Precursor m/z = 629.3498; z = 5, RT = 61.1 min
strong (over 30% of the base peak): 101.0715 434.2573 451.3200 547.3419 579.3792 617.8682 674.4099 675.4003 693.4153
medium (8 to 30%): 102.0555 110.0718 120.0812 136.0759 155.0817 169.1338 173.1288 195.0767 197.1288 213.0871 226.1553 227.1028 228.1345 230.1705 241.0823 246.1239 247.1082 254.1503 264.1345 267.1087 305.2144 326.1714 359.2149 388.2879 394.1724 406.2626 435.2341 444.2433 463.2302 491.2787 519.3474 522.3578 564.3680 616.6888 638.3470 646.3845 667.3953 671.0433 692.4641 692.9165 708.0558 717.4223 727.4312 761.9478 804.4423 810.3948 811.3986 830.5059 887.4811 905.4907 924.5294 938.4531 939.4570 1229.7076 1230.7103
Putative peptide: [TMTpro]-ELQETVQYPVEHPEK[TMTpro]FEK[TMTpro]
How sure: 0.99
Lower-ranked matches: none
Mods: a TMTpro tag on the N-terminus, a TMTpro tag on K15 and a TMTpro tag on K18
Elemental formula: C125[13C]21H227N27[15N]6O42
Monoisotopic mass: 3141.7168 Da
Mass error: -1.3 ppm
Intensity explained: 56%
Bonds covered: 11 of 17
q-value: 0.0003
Measured neutral mass: 3141.713 Da
Peak labels: y1+ (451.3200), y3+ (727.4312), y6++ (693.4153), y7++ (761.9478), y10++ (924.5294), y10+++ (616.6888), y11+++ (671.0433), b1+ (434.2573), b2+ (547.3419), b3+ (675.4003), b4+ (804.4423), b5+ (905.4907), b5-H2O+ (887.4811), a1+ (406.2626), a2+ (519.3474), int PV-CO (169.1338), int PV (197.1288), int PE (227.1028), int VQ (228.1345), int EH (267.1087), int PVE (326.1714), int PVEH (463.2302), Imm-Q (101.0715), Imm-E (102.0555), Imm-H (110.0718), Imm-F (120.0812), Imm-Y (136.0759), intact tag (305.2144)
Apparently also in the isolation window: [TMTpro]-DAFGDQPGVLGAK[TMTpro] (3+), giving b2+ (491.2787), y2+ (522.3578), y3+ (579.3792), b3+ (638.3470), y4+ (692.4641), b5+ (810.3948), b6+ (938.4531)

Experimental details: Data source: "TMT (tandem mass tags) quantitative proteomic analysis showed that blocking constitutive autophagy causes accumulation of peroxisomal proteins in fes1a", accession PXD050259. Sample origin: Arabidopsis thaliana. Recorded for this sample: material: seedlings; medium: MS solid medium. Digestion: trypsin. The mass spectrometer used was Q Exactive HF, with HCD as the fragmentation method.